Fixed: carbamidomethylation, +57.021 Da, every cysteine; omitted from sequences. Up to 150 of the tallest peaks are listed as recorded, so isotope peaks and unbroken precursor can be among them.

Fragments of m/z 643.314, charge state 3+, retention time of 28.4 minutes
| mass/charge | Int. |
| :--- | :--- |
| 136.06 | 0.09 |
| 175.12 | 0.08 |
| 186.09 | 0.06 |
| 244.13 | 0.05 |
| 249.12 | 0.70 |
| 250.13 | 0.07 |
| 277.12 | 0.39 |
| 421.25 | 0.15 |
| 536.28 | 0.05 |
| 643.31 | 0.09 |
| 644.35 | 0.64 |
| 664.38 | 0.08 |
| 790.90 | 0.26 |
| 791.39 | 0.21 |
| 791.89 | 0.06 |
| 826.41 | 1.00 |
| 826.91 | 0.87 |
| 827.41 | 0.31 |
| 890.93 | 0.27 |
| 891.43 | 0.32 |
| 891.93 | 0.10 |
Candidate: FEAGQRPESFDKDFVR (90%)
Modified residues: none
Elemental formula: C86H126N24O27
Theoretical neutral mass: 1926.9224 Da
From protein: Putative phosphoribosylaminoimidazole-succinocarboxamide synthase 2 (purC2, Q9A3G2)
Protein positions: 241-256
Species: Caulobacter vibrioides
Stretches of unproven order: G4-D11, F14-V15
Annotation:
y14++ 826.41
y14++ 13C 826.91
a2 249.12
b2 277.12
y15++ 13C 891.43
y14++ 13C2 827.41
y15++ 890.93
y13++ 790.90
y13++ 13C 791.39
y3 421.25
y15++ 13C2 891.93
prec+++ 643.31
y1 175.12
y5 664.38
a2 13C 250.13
y13++ 13C2 791.89
internal DK 244.13
y4 536.28

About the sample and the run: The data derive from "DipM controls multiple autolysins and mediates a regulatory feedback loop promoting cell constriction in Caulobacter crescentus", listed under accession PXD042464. Taxon: Caulobacter vibrioides. The sample: strain: NA1000 derivative; material: cells; extract: anti-FLAG co-immunoprecipitation after formaldehyde crosslinking. The peptides come from proteins digested with trypsin. Instrument = Q Exactive Plus; fragmentation = HCD.